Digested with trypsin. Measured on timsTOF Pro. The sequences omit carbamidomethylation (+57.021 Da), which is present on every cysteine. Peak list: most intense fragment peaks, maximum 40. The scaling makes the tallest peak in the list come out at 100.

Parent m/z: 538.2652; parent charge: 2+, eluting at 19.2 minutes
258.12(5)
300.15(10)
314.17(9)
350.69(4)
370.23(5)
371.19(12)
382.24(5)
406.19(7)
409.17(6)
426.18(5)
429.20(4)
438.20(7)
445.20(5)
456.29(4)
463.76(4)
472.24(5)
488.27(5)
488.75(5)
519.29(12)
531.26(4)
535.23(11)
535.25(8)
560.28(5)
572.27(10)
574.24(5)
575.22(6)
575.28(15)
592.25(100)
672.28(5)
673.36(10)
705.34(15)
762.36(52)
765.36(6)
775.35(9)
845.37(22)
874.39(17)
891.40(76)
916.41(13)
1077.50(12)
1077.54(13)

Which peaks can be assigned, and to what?
300.15	IEG internal
314.17	b3
371.19	b4
406.19	y3
535.23	y4
574.24	y5-H2O
592.25	y5
705.34	y6
762.36	y7
891.40	y8

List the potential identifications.
AIEGIGEACR
Probability: 99%